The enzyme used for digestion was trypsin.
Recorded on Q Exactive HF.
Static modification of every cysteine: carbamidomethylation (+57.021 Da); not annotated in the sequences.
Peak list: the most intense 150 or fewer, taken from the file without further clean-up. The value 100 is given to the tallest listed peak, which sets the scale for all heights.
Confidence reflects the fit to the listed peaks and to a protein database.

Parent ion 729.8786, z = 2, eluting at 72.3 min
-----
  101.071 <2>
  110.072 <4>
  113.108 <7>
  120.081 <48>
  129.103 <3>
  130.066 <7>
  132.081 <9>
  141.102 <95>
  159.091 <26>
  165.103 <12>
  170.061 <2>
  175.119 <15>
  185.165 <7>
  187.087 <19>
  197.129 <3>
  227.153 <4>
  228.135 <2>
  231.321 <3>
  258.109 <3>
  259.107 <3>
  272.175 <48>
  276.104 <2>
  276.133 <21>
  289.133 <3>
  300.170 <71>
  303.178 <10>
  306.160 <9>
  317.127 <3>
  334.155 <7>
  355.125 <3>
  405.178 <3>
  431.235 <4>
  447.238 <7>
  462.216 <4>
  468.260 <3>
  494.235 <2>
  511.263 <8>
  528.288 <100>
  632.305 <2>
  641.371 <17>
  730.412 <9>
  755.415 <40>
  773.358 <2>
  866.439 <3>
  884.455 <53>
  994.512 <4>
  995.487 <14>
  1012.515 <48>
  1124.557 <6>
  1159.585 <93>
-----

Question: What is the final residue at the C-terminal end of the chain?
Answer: Arginine, written R.

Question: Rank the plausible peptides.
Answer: IWFQENLPGAGAR
How sure: 99%

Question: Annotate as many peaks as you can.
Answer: 175.119: y1+, 303.178: y3+, 431.235: y5+, 528.288: y6+, 641.371: y7+, 755.415: y8+, 884.455: y9+, 1012.515: y10+, 1159.585: y11+, 300.170: b2+, 447.238: b3+, 511.263: y6-NH3+, 866.439: y9-H2O+, 994.512: y10-H2O+, 995.487: y10-NH3+, 272.175: a2+, 228.135: internal-NL, 258.109: internal-QE, 276.133: internal-FQ, 306.160: internal-WF-CO, 334.155: internal-WF, 405.178: internal-FQE, 462.216: internal-WFQ, 101.071: imm Q, 120.081: imm F, 159.091: imm W

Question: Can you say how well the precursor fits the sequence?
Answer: Theory gives m/z 729.8781; the error is then +0.8 ppm.

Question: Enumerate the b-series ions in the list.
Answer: b2 and b3.

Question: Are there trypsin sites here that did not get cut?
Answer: Zero.